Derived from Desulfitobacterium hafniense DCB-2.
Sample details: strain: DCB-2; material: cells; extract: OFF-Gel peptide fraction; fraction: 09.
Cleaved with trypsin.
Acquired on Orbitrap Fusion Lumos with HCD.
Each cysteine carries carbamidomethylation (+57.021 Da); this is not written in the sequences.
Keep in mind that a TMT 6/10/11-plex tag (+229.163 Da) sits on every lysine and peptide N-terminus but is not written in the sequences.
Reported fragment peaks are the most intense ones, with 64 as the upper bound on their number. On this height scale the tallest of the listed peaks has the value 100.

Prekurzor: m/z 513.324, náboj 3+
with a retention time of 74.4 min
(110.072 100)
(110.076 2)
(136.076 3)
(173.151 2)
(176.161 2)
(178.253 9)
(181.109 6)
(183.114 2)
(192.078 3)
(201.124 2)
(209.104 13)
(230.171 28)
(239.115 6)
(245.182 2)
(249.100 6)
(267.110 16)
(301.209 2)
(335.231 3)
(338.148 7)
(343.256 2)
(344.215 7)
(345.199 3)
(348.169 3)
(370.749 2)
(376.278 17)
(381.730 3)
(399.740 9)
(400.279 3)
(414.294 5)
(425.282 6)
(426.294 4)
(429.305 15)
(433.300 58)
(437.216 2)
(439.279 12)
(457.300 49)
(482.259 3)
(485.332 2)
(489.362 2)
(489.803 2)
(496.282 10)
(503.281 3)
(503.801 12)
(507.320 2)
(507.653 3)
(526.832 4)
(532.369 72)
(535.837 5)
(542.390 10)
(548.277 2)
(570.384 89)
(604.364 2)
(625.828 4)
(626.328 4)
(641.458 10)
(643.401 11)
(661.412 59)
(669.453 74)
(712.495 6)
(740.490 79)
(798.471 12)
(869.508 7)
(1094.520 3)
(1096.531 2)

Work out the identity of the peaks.
y1 +K = 376.278 | y2 +G = 433.300 | y3 +V = 532.369 | y4 +E = 661.412 | y5 +H = 798.471 | y5^2+ = 399.740 | y6 +A = 869.508 | b2 +GG = 344.215 | b3 +I = 457.300 | b4 +L = 570.384 | b5 +V = 669.453 | b6 +A = 740.490 | b7^2+ +H = 439.279 | b8^2+ +E = 503.801 | y4-H2O = 643.401 | a3 = 429.305 | a4 = 542.390 | a5 = 641.458 | a6 = 712.495 | precursor-H2O^3+ = 507.320 | precursor-NH3^3+ = 507.653 | internal-AH-CO = 181.109 | internal-AH = 209.104 | internal-HE-CO = 239.115 | internal-HE-H2O = 249.100 | internal-HE = 267.110 | internal-AHE = 338.148 | internal-VAHE = 437.216 | imm H = 110.072 | tag ion = 230.171

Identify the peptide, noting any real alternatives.
GGILVAHEVGK
Probability: 99%
Alternative assignments: -